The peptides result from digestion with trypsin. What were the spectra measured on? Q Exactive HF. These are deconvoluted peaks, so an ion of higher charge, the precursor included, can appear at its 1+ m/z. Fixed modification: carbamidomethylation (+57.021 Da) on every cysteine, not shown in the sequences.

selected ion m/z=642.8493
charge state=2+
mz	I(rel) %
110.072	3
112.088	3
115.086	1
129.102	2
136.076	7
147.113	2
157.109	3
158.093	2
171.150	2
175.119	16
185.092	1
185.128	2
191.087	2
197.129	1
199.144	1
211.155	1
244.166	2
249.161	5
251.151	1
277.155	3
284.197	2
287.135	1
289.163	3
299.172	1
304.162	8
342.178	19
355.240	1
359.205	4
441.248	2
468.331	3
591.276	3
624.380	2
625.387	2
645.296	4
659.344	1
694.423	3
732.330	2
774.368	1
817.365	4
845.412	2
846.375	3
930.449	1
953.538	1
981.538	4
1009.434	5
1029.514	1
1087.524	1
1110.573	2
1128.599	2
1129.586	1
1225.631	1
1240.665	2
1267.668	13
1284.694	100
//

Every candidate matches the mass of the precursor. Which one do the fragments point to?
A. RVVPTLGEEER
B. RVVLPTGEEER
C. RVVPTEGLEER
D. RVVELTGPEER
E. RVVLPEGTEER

Chosen: E (RVVLPEGTEER). b and y ions matched: 8 for A, 10 for B, 8 for C, 8 for D and 12 for E.

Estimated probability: 0.99
Marked peaks:
175.119: y1
304.162: y2
591.276: y5
817.365: y7
930.449: y8
1029.514: y9
1128.599: y10
355.240: b3
468.331: b4
694.423: b6
981.538: b9
1110.573: b10
157.109: y1-H2O
158.093: y1-NH3
287.135: y2-NH3
953.538: a9
1284.694: p
112.088: immonium R-NH3